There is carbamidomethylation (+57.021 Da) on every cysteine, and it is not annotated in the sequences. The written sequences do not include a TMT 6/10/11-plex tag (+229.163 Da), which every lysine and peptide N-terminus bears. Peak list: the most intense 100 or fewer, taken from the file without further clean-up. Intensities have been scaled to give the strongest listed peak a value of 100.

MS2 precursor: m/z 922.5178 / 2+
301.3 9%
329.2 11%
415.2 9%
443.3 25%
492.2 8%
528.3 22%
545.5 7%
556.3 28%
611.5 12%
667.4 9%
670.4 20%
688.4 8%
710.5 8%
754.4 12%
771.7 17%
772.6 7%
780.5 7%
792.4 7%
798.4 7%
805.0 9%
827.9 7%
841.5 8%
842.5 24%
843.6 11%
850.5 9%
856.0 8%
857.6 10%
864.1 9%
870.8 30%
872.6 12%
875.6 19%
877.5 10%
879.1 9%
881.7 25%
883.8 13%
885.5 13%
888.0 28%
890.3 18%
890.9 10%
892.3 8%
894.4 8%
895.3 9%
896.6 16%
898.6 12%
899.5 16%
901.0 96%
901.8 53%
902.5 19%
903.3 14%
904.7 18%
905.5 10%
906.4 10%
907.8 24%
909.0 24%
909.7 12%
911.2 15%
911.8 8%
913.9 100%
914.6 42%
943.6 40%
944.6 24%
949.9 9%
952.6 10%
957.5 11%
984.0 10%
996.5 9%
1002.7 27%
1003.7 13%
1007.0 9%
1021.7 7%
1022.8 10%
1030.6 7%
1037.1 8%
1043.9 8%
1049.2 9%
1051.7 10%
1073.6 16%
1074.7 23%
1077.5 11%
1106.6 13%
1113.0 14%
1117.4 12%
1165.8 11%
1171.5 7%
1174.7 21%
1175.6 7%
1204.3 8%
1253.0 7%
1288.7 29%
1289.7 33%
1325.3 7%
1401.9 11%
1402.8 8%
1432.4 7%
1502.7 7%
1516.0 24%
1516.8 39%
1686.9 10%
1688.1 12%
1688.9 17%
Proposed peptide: VNINTATPAQLMSVR
Estimated confidence: 99%
Formula: C76[13C]4H139N22[15N]O24S
Intensity explained: 36%
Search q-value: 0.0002
Labelled peaks: a_1 301.3 | b_1 329.2 | a_2 415.2 | b_2 443.3 | y_4 492.2 | a_3 or y_10-H2O++ 528.3 | b_3 556.3 | b_4 670.4 | b_5-NH3 754.4 | b_5 771.7 | b_5 isotope 772.6 | b_6 842.5 | b_6 isotope 843.6 | y_8 901.8 | precursor-H2O++ 913.9 | b_7 943.6 | b_7 isotope 944.6 | y_9 1002.7 | y_9 isotope 1003.7 | b_8-H2O 1022.8 | y_10 1073.6 | y_11 1174.7 | y_11 isotope 1175.6 | y_12 1288.7 | y_13 1401.9 | y_13 isotope 1402.8 | y_14 1516.0

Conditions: The specimen is from Homo sapiens. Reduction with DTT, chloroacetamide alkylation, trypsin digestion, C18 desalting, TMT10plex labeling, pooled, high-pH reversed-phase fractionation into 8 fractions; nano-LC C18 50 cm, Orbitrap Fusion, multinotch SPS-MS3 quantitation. The peptides result from digestion with trypsin. Note that the data were acquired on Orbitrap Fusion with CID fragmentation. Fragment tolerance: 0.5 m/z.